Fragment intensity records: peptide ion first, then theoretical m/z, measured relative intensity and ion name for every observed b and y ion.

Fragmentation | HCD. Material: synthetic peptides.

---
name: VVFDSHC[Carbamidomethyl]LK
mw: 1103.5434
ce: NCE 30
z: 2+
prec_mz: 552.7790
ions:
  1005.4822: 9  # y(8)
  958.4451: 2  # b(8)
  906.4138: 100  # y(7)
  845.3610: 1  # b(7)
  759.3454: 30  # y(6)
  644.3185: 25  # y(5)
  557.2864: 6  # y(4)
  503.2448: 21  # y(8)++
  461.2395: 1  # b(4)
  453.7105: 43  # y(7)++
  420.2275: 11  # y(3)
  380.1763: 3  # y(6)++
  346.2125: 1  # b(3)
  322.6629: 6  # y(5)++
  260.1969: 2  # y(2)
  199.1441: 37  # b(2)
  147.1128: 7  # y(1)

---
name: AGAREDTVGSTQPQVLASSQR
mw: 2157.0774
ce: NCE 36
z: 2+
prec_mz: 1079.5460
ions:
  1673.8453: 11  # y(16)
  1558.8184: 42  # y(15)
  1457.7706: 10  # y(14)
  1358.7023: 37  # y(13)
  1301.6808: 11  # y(12)
  1214.6488: 14  # y(11)
  1173.5494: 39  # b(12)
  1113.6011: 13  # y(10)
  1045.4908: 12  # b(11)
  1015.5167: 15  # y(19)++
  985.5425: 60  # y(9)
  701.3213: 12  # b(7)
  661.3628: 21  # y(6)
  600.2736: 100  # b(6)
  548.2787: 26  # y(5)
  477.2416: 11  # y(4)
  390.2096: 14  # y(3)
  356.2041: 17  # b(4)
  175.1190: 35  # y(1)

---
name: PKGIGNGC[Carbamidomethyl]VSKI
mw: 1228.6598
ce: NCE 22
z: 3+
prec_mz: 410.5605
ions:
  784.3770: 11  # b(8)
  663.3494: 18  # y(6)
  624.3464: 13  # b(7)
  606.3279: 32  # y(5)
  567.3250: 17  # b(6)
  549.7899: 24  # b(11)++
  446.2973: 98  # y(4)
  396.2605: 10  # b(4)
  347.2289: 100  # y(3)
  332.1783: 14  # y(6)++
  312.6768: 15  # b(7)++
  303.6676: 24  # y(5)++
  284.1661: 8  # b(6)++
  260.1969: 20  # y(2)
  226.1550: 11  # b(2)
  223.6523: 19  # y(4)++
  132.1019: 31  # y(1)

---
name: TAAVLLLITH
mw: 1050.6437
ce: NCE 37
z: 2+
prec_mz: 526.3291
ions:
  879.5662: 9  # y(8)
  808.5291: 7  # y(7)
  709.4607: 32  # y(6)
  596.3766: 27  # y(5)
  569.3657: 1  # b(6)
  483.2926: 28  # y(4)
  456.2816: 3  # b(5)
  370.2085: 29  # y(3)
  355.2340: 3  # y(6)++
  343.1976: 14  # b(4)
  257.1244: 85  # y(2)
  244.1292: 90  # b(3)
  173.0921: 100  # b(2)
  156.0768: 68  # y(1)

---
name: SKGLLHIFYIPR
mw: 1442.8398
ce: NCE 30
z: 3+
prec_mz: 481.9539
ions:
  1059.5986: 1  # b(9)
  1058.6145: 1  # y(8)
  945.5305: 11  # y(7)
  896.5353: 1  # b(8)
  808.4716: 41  # y(6)
  749.4669: 3  # b(7)
  695.3875: 100  # y(5)
  678.9112: 3  # y(11)++
  636.3828: 32  # b(6)
  614.8637: 75  # y(10)++
  586.8450: 2  # b(10)++
  586.3530: 3  # y(9)++
  548.3191: 42  # y(4)
  530.3029: 6  # b(9)++
  529.8109: 11  # y(8)++
  499.3239: 7  # b(5)
  473.2689: 29  # y(7)++
  448.7713: 1  # b(8)++
  404.7394: 1  # y(6)++
  385.2558: 10  # y(3)
  375.2371: 4  # b(7)++
  348.1974: 1  # y(5)++
  318.6950: 24  # b(6)++
  272.1717: 13  # y(2)
  216.1343: 10  # b(2)
  175.1190: 5  # y(1)

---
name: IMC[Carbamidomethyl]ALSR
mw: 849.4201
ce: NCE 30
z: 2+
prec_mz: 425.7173
ions:
  737.3433: 45  # y(6)
  606.3028: 100  # y(5)
  589.2836: 5  # b(5)
  476.1996: 1  # b(4)
  446.2722: 25  # y(4)
  405.1625: 1  # b(3)
  375.2350: 9  # y(3)
  369.1753: 3  # y(6)++
  303.6550: 4  # y(5)++
  262.1510: 5  # y(2)
  245.1318: 7  # b(2)
  175.1190: 5  # y(1)

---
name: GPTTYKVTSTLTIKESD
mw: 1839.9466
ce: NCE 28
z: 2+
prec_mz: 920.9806
ions:
  1363.7467: 41  # b(13)
  1321.7209: 18  # y(12)
  1250.6627: 28  # b(12)
  1193.6260: 16  # y(11)
  1149.6150: 21  # b(11)
  1094.5576: 18  # y(10)
  993.5099: 13  # y(9)
  854.4618: 51  # b(16)++
  848.4512: 23  # b(8)
  810.9458: 95  # b(15)++
  793.4196: 22  # y(14)++
  747.4036: 35  # b(7)
  692.3461: 18  # y(6)
  648.3351: 14  # b(6)
  625.8350: 10  # b(12)++
  591.2985: 22  # y(5)
  478.2144: 100  # y(4)
  357.1768: 12  # b(4)
  350.1194: 10  # y(3)
  155.0815: 9  # b(2)
  134.0448: 8  # y(1)